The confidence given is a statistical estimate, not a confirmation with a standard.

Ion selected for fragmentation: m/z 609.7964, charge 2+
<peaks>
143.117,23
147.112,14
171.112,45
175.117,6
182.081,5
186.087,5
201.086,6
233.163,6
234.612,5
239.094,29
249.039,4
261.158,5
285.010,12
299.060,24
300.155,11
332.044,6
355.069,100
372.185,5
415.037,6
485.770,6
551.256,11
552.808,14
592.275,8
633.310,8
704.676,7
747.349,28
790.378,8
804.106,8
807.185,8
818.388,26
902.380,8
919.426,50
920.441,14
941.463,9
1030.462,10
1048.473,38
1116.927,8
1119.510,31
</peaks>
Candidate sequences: {"VAETANEEEVK": "99%"}
Modifications: none
Calculated monoisotopic mass: 1217.5776 Da
Error: +0.6 ppm
Explained intensity: 49%
Bond coverage: 7 of 10
Source protein: ATP-binding cassette sub-family E member 1 (ABCE1, P61221)
Position in protein: 333-343
Species: Homo sapiens
Peak identities: {"143.117": "a2+", "147.112": "y1+", "171.112": "b2+", "186.087": "int. AN", "201.086": "int. AE", "300.155": "b3+", "551.256": "y10-H2O++", "633.310": "y5+", "747.349": "y6+", "818.388": "y7+", "919.426": "y8+", "1030.462": "y9-H2O+", "1048.473": "y9+", "1119.510": "y10+"}

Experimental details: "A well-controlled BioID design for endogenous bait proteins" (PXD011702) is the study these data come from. Source species: Homo sapiens. Enzyme used for proteolysis: trypsin. MS used: Q Exactive. Fragments with a clear isotope pattern were recalculated as singly charged ions.